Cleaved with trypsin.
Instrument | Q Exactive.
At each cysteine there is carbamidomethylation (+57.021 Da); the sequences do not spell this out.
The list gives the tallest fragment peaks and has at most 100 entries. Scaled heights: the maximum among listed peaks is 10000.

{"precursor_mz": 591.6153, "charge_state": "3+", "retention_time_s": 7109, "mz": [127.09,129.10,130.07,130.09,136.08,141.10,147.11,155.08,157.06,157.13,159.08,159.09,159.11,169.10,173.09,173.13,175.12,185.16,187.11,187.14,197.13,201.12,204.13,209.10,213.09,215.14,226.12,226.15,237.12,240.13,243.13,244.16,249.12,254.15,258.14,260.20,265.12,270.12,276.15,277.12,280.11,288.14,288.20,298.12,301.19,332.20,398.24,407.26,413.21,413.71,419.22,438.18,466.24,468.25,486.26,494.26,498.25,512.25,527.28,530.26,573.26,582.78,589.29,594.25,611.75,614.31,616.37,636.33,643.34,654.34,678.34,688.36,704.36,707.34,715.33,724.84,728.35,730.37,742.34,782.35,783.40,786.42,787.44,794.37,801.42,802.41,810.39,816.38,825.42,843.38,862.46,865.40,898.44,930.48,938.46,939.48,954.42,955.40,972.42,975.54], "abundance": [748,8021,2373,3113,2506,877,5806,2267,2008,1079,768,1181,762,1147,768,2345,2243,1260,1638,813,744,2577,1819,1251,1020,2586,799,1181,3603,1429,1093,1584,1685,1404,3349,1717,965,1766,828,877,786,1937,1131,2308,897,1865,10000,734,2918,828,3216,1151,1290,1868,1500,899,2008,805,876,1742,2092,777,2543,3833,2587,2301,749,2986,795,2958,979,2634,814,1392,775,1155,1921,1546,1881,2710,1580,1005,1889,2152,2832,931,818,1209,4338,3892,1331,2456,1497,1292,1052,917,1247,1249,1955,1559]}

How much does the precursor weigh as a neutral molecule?
Evaluating 3 × (m/z − 1.00728) gives 1771.824 Da.

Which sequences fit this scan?
  EKLDPAFEDNSEPGPK [confident]

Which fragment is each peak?
147.11 y1, 244.16 y2, 301.19 y3, 398.24 y4, 527.28 y5, 614.31 y6, 728.35 y7, 843.38 y8, 972.42 y9, 258.14 b2, 654.34 b6, 801.42 b7, 129.10 y1-H2O, 130.09 y1-NH3, 226.15 y2-H2O, 954.42 y9-H2O, 955.40 y9-NH3, 240.13 b2-H2O, 468.25 b4-H2O, 636.33 b6-H2O, 783.40 b7-H2O

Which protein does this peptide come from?
Spliceosome-associated factor 1, recruiter of U4/U6.U5 tri-snRNP (sart1, Q6DG11), residues 75 to 90.